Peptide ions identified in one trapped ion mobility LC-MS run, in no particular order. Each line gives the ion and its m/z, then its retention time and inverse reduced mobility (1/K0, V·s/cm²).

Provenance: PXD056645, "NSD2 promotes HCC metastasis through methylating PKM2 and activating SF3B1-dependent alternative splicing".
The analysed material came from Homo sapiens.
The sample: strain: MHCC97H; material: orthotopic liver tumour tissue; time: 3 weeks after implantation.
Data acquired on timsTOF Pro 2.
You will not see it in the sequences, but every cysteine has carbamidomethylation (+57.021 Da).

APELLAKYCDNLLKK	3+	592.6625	35.8	0.829
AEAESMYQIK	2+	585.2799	21.6	0.908
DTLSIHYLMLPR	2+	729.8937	48.1	1.047
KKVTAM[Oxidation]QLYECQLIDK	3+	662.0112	26.0	0.860
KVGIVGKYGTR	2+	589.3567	11.8	0.955
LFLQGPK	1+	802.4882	27.6	1.314
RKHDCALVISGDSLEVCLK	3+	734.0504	35.2	0.949
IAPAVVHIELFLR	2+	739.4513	52.5	1.079
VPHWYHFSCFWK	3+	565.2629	41.6	0.836
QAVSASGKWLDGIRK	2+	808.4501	26.3	1.104
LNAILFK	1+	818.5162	37.0	1.320
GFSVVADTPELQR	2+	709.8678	36.6	0.983
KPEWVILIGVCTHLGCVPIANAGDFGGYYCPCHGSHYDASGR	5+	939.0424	52.5	1.077
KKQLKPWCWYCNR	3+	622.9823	23.8	0.879
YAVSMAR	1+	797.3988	25.3	1.304
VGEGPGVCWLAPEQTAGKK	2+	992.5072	35.2	1.155
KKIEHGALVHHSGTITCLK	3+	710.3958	10.8	0.992
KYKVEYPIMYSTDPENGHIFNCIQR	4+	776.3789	39.5	0.966
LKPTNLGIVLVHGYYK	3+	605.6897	39.6	0.928
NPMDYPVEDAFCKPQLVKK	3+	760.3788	37.4	0.946
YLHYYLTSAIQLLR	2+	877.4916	52.3	1.153
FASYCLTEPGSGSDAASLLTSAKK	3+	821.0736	41.7	1.046
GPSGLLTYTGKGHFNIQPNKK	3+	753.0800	28.3	0.974
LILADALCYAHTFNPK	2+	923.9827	50.7	1.260
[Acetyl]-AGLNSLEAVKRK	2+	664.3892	28.0	0.992
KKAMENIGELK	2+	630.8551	13.1	0.959
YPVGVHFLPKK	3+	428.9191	27.7	0.792
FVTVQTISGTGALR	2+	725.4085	37.9	0.996
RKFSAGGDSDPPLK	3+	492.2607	12.2	0.859
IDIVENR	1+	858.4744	18.3	1.310
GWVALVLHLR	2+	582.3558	52.3	0.940
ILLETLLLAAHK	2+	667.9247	53.2	1.037
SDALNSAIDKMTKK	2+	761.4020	25.3	1.072
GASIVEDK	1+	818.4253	11.0	1.316
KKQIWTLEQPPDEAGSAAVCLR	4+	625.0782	35.8	0.906
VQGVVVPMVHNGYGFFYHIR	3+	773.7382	48.2	1.026
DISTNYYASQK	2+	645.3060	19.3	0.940
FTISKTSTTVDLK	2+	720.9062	26.9	1.045
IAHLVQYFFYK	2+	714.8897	45.4	1.022
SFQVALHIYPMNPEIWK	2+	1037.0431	53.4	1.250
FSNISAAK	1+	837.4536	12.9	1.318